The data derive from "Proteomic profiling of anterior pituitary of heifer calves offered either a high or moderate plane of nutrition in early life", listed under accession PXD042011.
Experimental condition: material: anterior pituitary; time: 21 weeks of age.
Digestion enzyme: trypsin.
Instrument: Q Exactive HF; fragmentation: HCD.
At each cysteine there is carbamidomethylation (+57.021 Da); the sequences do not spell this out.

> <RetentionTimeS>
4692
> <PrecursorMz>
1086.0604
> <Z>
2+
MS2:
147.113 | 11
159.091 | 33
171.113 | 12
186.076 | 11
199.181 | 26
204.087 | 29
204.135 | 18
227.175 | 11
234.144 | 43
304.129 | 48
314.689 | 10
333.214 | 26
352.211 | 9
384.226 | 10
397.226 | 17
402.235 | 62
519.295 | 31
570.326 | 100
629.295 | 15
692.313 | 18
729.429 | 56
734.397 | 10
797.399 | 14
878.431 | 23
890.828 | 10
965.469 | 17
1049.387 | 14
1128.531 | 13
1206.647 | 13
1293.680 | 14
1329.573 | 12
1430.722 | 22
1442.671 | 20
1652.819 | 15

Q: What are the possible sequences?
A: AVDDLNLHSYSNLPIWVSK
Est. probability: 99%

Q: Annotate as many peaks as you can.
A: y1 = 147.113 | immonium W = 159.091 | b2 = 171.113 | y2 = 234.144 | y3 = 333.214 | y4 = 519.295 | y6 = 729.429 | b8 = 878.431 | b9 = 965.469 | b10 = 1128.531 | y10 = 1206.647 | y11 = 1293.680 | y12 = 1430.722 | b13 = 1442.671 | b15 = 1652.819

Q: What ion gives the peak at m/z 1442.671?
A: m/z 1442.671 is identified as b13, representing the first 13 residues (AVDDLNLHSYSNL), charge 1+.

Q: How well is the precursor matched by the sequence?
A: The calculated value is m/z 1086.0602, and the resulting error is +0.2 ppm.

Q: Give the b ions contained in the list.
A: b2, b8, b9, b10, b13 and b15.

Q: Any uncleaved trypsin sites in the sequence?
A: None present.